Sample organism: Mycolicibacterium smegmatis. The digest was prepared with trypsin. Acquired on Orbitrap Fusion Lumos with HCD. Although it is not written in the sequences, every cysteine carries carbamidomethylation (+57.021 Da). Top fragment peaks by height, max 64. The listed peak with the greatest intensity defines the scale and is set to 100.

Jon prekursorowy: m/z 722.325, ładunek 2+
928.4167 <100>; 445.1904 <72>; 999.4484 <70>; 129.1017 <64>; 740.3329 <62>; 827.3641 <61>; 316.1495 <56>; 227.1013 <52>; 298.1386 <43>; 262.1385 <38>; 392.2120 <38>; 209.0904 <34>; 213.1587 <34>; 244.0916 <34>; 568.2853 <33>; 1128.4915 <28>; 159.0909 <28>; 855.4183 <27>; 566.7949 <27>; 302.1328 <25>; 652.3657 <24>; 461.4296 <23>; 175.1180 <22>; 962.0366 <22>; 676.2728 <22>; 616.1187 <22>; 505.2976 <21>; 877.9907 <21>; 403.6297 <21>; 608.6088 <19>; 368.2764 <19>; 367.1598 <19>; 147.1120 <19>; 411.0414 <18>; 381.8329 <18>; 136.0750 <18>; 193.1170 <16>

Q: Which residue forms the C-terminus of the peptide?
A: The residue is arginine (R).

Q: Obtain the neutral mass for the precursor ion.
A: First m/z − 1.00728, then × 2: 1442.635 Da.

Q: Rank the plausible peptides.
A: [+42.0106]-TTAEATSGDYMVR
Est. probability: 99%

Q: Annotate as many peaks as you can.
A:
- imm(Y), 136.0750
- y1, 175.1180
- b2-H2O, 227.1013
- b3-H2O, 298.1386
- TAE internal, 302.1328
- b3, 316.1495
- b4, 445.1904
- y4, 568.2853
- y6, 740.3329
- y7, 827.3641
- y8, 928.4167
- y9, 999.4484
- y10, 1128.4915

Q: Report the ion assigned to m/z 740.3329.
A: The peak at m/z 740.3329 is y6: the last 6 residues (GDYMVR), charge 1+.